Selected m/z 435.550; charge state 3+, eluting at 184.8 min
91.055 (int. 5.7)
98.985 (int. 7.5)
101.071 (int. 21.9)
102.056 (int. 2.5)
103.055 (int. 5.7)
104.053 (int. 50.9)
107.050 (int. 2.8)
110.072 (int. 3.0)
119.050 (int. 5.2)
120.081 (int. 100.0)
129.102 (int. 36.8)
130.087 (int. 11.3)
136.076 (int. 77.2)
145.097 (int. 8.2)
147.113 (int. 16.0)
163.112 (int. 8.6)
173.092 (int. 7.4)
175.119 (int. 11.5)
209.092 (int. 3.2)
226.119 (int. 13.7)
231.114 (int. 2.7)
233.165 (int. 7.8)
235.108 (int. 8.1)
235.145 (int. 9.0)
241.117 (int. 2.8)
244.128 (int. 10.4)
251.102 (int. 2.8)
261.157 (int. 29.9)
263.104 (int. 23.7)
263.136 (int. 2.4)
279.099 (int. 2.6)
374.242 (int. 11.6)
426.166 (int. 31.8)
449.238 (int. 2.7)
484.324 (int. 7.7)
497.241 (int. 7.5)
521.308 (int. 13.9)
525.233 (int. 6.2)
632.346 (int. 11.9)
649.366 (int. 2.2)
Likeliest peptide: FDYVMQFLNK - 0.99
Modified residues: none; Formula: C62H89N13O16S; Calculated monoisotopic mass: 1303.6271 Da; Share of listed intensity explained: 80%; Bonds covered: 8 of 9; Protein's organism: Homo sapiens; Order taken from the database: F1-D2
Ions assigned: y1 at 147.113, y2 at 261.157, y3 at 374.242, y4 at 521.308, y5 at 649.366, b2 at 263.104, b3 at 426.166, b4 at 525.233, y1-H2O at 129.102, y1-NH3 at 130.087, y2-NH3 at 244.128, y5-NH3 at 632.346, a2 at 235.108, a4 at 497.241, int. VM at 231.114, int. DY-CO at 251.102, int. DY at 279.099, imm. Q at 101.071, imm. M at 104.053, imm. F at 120.081, imm. Y at 136.076

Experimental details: In terms of species, the sample is from Homo sapiens. Sample conditions: material: cell line; strain: COV318. The peptides result from digestion with trypsin. Fragmentation was done with HCD.